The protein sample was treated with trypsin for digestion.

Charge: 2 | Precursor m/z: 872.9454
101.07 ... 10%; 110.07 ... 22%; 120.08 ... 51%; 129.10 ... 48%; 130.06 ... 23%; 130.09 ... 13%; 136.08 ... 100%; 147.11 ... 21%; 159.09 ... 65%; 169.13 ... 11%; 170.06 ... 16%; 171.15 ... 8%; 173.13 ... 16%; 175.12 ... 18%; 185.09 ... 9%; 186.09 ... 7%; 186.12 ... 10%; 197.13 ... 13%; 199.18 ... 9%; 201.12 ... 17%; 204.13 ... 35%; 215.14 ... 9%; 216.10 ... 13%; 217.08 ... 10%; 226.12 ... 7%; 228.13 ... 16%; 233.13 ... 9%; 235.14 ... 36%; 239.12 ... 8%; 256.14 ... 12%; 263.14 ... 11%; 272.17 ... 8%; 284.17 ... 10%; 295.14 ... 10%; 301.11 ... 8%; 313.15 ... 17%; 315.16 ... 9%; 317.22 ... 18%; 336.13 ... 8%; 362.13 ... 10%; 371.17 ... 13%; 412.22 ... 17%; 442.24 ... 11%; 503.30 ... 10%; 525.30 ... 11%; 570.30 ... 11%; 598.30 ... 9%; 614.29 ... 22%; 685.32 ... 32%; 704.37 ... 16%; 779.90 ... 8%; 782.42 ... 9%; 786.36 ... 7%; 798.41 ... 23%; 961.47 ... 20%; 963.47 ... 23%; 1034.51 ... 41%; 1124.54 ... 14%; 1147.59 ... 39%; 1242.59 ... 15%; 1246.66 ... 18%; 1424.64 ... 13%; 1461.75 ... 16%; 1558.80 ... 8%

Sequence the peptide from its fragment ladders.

Charge 2+ and m/z 872.9454 put the neutral mass of the precursor at 1743.876 Da.

The y-ion series, read from the C-terminus, with a start of 19.018 (water plus a proton):
y1 147.11: +128.09 = K
y2 204.13: +57.02 = G
y3 317.22: +113.09 = L/I
y4 503.30: +186.08 = W
y6 704.37: +201.07 = a gap, perhaps N + S
y8 963.47: +259.10 = a gap, perhaps C(+57.02) + V, or M + Q
y9 1034.51: +71.04 = A
y10 1147.59: +113.08 = L/I
y11 1246.66: +99.07 = V
y13 1461.75: +215.09 = a gap, perhaps N + T, or Q + S
y14 1558.80: +97.05 = P
Difference between MH+ and the last y ion: 186.08 = W

b ions in order from the N-terminus, measured from a proton (1.007):
b ion 371.17: +370.16 = an open gap
b ion 598.30: +227.13 = a gap, perhaps A + R, or L/I + N, or Q + V
b ion 782.42: +184.12 = a gap, perhaps A + L/I
b ion 1242.59: +460.17 = an open gap

From b 371.17, y 1461.75 and the neutral mass: 87.03 = S
From b 371.17, y 1246.66 and the neutral mass: 128.06 = Q

Reading, N- to C-terminus: WPSQVLA<259.10><201.07>WLGK (unresolved stretches are given as masses). L is written for L/I.

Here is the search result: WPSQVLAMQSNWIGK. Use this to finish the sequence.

Gap 259.10 -> MQ (259.099)
Gap 201.07 -> SN (201.075)
The whole peptide comes to 1743.877 Da, against 1743.876 measured.

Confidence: 99%
Labelled peaks:
mz,ion
101.07,Imm-Q
129.10,y1-H2O
130.09,y1-NH3
147.11,y1
159.09,Imm-W
186.12,y2-H2O
204.13,y2
256.14,a2
295.14,internal PSQ-H2O
313.15,internal PSQ
315.16,internal SQV
317.22,y3
371.17,b3
412.22,internal PSQV
503.30,y4
525.30,internal PSQVL
570.30,a5
598.30,b5
704.37,y6
779.90,y14 2+
782.42,b7
963.47,y8
1034.51,y9
1147.59,y10
1242.59,b11
1246.66,y11
1461.75,y13
1558.80,y14